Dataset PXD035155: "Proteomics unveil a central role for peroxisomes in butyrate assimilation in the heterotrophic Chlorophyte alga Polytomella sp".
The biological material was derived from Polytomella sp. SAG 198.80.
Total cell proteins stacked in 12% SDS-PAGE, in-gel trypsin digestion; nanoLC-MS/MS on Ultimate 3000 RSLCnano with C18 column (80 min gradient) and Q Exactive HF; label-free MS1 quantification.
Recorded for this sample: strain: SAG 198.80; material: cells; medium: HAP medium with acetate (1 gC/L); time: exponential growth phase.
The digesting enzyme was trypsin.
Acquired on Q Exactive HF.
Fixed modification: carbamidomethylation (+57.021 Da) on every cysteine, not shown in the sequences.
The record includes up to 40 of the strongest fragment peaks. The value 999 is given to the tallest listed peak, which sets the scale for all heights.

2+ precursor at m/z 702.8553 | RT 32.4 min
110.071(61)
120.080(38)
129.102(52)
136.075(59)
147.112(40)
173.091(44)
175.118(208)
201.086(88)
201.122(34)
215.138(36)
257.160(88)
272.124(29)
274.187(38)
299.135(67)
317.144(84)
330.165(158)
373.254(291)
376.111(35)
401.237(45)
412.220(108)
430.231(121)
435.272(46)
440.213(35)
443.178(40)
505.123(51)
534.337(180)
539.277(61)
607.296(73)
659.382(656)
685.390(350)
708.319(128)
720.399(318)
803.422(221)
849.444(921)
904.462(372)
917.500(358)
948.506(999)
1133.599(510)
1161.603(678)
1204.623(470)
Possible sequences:
- AEAGQVEADVLFR - 0.99
Modified residues: none; Intensity explained: 47%; From protein: Dynein heavy chain (PPAR00522_LOCUS20519, A0A7S0VLJ4); Position in protein: 1227-1239; Measured neutral mass: 1403.696 Da; Stretches of unproven order: A1-E2, G4-Q5, A8-D9, L11-F12
Fragment matches:
110.071(61) none
120.080(38) immonium F
129.102(52) none
136.075(59) none
147.112(40) none
173.091(44) a2
175.118(208) y1
201.086(88) b2
201.122(34) none
215.138(36) none
257.160(88) none
272.124(29) b3
274.187(38) none
299.135(67) none
317.144(84) none
330.165(158) none
373.254(291) none
376.111(35) none
401.237(45) none
412.220(108) none
430.231(121) none
435.272(46) y3
440.213(35) none
443.178(40) none
505.123(51) none
534.337(180) y4
539.277(61) none
607.296(73) none
659.382(656) none
685.390(350) none
708.319(128) none
720.399(318) y6
803.422(221) none
849.444(921) y7
904.462(372) none
917.500(358) none
948.506(999) y8
1133.599(510) y10
1161.603(678) none
1204.623(470) y11